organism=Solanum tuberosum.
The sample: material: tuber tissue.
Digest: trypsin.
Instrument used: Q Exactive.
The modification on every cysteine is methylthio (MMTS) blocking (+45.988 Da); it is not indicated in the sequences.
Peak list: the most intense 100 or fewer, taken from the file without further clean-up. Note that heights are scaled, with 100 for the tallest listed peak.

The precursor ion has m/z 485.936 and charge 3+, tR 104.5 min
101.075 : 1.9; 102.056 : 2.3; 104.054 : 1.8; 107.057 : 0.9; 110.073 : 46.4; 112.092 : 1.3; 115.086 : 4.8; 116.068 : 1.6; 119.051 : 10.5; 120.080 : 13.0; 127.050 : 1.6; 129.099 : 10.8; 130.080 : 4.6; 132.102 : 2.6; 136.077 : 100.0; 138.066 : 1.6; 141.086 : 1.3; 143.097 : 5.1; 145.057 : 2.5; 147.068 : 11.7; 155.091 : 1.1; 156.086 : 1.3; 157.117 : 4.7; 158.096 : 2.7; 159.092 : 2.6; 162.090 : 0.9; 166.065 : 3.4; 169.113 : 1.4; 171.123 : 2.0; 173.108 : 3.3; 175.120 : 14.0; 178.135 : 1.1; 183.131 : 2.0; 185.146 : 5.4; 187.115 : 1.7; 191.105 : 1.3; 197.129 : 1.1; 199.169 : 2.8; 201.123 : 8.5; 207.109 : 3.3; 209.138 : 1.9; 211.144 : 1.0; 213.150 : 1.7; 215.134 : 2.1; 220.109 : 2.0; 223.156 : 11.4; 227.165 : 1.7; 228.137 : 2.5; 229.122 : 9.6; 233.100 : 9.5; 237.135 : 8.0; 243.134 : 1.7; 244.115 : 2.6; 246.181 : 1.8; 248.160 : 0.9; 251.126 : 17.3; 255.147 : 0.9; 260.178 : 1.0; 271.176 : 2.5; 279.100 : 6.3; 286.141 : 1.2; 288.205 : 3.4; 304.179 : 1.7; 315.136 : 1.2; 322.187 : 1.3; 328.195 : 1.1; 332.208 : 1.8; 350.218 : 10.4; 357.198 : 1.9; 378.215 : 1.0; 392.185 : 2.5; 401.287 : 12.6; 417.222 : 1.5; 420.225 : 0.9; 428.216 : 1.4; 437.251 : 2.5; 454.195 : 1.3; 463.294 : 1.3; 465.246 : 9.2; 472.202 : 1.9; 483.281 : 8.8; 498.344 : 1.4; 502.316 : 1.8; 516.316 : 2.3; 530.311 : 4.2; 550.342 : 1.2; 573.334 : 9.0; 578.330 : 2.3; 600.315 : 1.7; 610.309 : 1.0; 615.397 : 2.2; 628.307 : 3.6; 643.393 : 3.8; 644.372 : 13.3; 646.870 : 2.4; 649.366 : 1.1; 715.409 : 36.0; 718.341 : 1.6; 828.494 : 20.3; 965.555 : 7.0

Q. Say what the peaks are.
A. 175.12 y1 +R, 288.21 y2 +L, 401.29 y3 +L, 516.32 y4 +D, 573.33 y5 +G, 644.37 y6 +A, 715.41 y7 +A, 828.49 y8 +I, 965.56 y9 +H, 483.28 y9(2+), 646.87 y12(2+) +DLV, 279.10 b2 +YD, 392.19 b3 +L, 628.31 b5 +VH, 158.10 y1-NH3, 271.18 y2-NH3, 610.31 b5-H2O, 600.32 a5, 209.14 int. VH-CO, 237.14 int. VH, 286.14 int. GDL, 322.19 int. HIA, 350.22 int. LVH, 465.25 int. DLVH, 110.07 immonium H, 136.08 immonium Y

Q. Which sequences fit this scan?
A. YDLVHIAAGDLLR (firm)

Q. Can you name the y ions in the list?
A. y1, y2, y3, y4, y5, y6, y7, y8, y9 and y12.